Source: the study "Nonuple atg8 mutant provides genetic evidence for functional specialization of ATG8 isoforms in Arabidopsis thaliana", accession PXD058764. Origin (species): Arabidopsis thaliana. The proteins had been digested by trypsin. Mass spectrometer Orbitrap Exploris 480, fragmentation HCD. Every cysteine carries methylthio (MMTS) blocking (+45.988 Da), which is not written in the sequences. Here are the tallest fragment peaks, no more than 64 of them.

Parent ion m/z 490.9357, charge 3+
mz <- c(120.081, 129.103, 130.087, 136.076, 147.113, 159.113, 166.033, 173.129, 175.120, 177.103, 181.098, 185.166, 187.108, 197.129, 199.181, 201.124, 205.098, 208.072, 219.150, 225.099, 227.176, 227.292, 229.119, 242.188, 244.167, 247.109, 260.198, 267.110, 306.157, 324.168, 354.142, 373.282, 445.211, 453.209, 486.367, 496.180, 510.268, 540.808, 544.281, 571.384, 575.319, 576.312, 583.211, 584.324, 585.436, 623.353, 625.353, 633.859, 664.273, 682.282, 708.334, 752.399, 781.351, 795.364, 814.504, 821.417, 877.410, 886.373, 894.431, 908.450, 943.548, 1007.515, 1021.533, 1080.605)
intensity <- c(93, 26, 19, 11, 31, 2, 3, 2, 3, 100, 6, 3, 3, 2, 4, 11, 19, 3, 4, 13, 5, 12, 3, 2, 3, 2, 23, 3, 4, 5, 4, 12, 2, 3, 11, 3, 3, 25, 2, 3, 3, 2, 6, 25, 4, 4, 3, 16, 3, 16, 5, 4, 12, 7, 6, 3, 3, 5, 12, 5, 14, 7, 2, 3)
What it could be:
#1 GFVSHENDVILLK 0.99
Modifications: none
Monoisotopic mass: 1469.7878 Da
Mass error: -1.7 ppm
Share of listed intensity explained: 74%
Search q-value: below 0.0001
Precursor neutral mass: 1469.785 Da
Residues the ladder does not order: G1-F2, N7-D8
Matched peaks: 120.081 (imm F) | 129.103 (y1-H2O) | 130.087 (y1-NH3) | 147.113 (y1) | 159.113 (int(VS-CO)) | 177.103 (a2) | 187.108 (int(VS)) | 199.181 (int(IL-CO)) | 205.098 (b2) | 225.099 (int(SH)) | 227.176 (int(IL)) | 242.188 (y2-H2O) | 260.198 (y2) | 267.110 (int(HE)) | 306.157 (int(VSH-H2O)) | 324.168 (int(VSH)) | 354.142 (int(SHE)) | 373.282 (y3) | 453.209 (int(VSHE)) | 486.367 (y4) | 496.180 (int(HEND)) | 540.808 (y9^2) | 575.319 (y10-H2O^2) | 584.324 (y10^2) | 585.436 (y5) | 633.859 (y11^2) | 814.504 (y7) | 886.373 (b8) | 943.548 (y8) | 1080.605 (y9)